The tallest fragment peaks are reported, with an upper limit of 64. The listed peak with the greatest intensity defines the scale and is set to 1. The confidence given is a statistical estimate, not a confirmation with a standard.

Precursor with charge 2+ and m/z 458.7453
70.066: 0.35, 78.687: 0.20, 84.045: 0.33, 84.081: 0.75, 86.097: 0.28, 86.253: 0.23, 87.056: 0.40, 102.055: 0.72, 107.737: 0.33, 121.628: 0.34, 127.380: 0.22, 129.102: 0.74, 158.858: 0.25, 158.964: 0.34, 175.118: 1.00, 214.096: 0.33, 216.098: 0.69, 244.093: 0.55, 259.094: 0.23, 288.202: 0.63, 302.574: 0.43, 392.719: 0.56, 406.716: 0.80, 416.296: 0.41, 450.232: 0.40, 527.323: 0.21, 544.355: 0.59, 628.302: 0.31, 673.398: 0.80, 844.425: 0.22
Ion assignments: imm(E-H2O) at 84.05, imm(K-NH3) at 84.08, imm(L/I) at 86.10, a1 at 87.06, imm(E) at 102.06, y1 at 175.12, a2 at 216.10, b2 at 244.09, y2 at 288.20, y6-H2O 2+ at 392.72, y3 at 416.30, prec-NH3 2+ at 450.23, y4-NH3 at 527.32, y4 at 544.36, y5 at 673.40
Rank 1: NEEQKLR [0.99]
Mods: none | Molecular formula: C37H65N13O14 | Explained intensity: 61% | Bonds covered: 5 of 6 | Protein: Jacalin-type lectin domain-containing protein (ASPBRDRAFT_59581, A0A1L9U538) | Location: 24-30 | Measured neutral mass: 915.476 Da

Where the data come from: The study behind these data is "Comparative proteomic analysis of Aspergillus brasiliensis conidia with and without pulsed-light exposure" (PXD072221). Taxonomy: Aspergillus brasiliensis CBS 101740. Sample conditions: strain: CBS 101740; material: conidia; treatment: pulsed light; dose: 1.24 J/cm2. The sample was digested using trypsin. Mass spectrometer: Q Exactive HF.